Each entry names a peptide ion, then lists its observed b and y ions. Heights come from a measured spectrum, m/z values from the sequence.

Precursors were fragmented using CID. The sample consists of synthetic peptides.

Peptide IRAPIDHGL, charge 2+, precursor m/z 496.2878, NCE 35
189.123 3 y2
221.108 1 y4++
270.192 4 b2
276.187 1 b5++
326.177 20 y6++
326.182 20 y3
333.700 1 b6++
341.230 2 b3
361.695 1 y7++
402.230 85 b7++
430.741 100 b8++
438.282 1 b4
439.746 50 y8++
441.209 7 y4
551.366 13 b5
554.293 1 y5
651.346 4 y6
666.393 53 b6
722.383 9 y7
803.452 7 b7
860.474 1 b8
878.484 1 y8

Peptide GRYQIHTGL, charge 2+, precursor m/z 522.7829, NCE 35
189.123 3 y2
214.119 3 y4++
214.130 3 b2
253.130 1 b4++
290.171 18 y3
309.672 1 b5++
377.193 1 b3
378.201 44 b6++
416.222 1 y7++
427.230 22 y4
428.725 100 b7++
457.236 46 b8++
494.272 10 y8++
505.252 39 b4
540.314 3 y5
618.336 52 b5
668.373 1 y6
755.395 66 b6
831.436 3 y7
856.442 1 b7
913.464 1 b8
987.537 1 y8

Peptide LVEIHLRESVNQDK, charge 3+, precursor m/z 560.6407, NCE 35
213.160 5 b2
252.624 1 y4++
262.140 1 y2
302.158 1 y5++
342.202 2 b3
353.218 1 b6++
390.198 1 y3
410.196 1 y7++
431.269 2 b7++
455.286 1 b4
488.246 3 y8++
495.790 2 b8++
504.241 1 y4
539.306 1 b9++
544.788 6 y9++
588.840 1 b10++
592.345 2 b5
603.310 1 y5
613.318 13 y10++
645.862 1 b11++
669.860 16 y11++
690.342 1 y6
705.429 1 b6
709.891 1 b12++
734.381 100 y12++
767.405 3 b13++
783.915 11 y13++
819.384 1 y7
861.531 1 b7
975.485 1 y8
990.573 1 b8
1077.605 1 b9
1088.569 1 y9
1176.674 1 b10
1225.628 1 y10